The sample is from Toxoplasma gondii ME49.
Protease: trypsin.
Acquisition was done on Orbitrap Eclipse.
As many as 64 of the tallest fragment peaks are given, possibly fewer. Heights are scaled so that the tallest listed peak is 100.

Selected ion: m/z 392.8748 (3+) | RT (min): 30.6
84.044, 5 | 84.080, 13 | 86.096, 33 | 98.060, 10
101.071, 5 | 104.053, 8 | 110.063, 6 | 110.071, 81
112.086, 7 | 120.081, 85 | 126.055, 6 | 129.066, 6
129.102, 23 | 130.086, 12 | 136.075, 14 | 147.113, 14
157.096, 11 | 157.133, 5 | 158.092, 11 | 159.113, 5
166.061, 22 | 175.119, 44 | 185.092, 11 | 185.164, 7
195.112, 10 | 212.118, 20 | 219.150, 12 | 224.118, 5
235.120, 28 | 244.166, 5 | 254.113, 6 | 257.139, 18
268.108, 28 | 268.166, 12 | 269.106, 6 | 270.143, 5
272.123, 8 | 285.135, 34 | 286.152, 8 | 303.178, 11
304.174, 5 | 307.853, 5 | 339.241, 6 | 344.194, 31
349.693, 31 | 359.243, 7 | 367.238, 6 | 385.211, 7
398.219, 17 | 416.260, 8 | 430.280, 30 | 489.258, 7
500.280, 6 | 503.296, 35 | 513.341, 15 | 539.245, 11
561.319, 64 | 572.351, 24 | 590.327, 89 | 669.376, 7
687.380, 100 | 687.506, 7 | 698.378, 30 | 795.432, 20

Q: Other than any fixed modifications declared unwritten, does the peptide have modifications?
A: Nope.

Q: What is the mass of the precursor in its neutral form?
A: 1175.603 Da, i.e. (m/z − 1.00728) × 3.

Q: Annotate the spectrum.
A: 86.096 -> immonium L/I, 104.053 -> immonium M, 110.071 -> immonium H, 112.086 -> immonium R-NH3, 120.081 -> immonium F, 158.092 -> y1-NH3+, 175.119 -> y1+, 195.112 -> int. PP, 235.120 -> int. HP, 257.139 -> a2+, 269.106 -> int. HM, 285.135 -> b2+, 349.693 -> y6++, 359.243 -> y3+, 398.219 -> y7++, 430.280 -> y4+, 561.319 -> y5+, 698.378 -> y6+, 795.432 -> y7+

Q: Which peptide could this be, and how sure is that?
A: FHPPHMAALR (99%)

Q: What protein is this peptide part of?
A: Replication factor C subunit 1 (TGME49_235170, S8GEA3), residues 806 to 815.

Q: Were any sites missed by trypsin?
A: No.

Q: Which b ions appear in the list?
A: b2.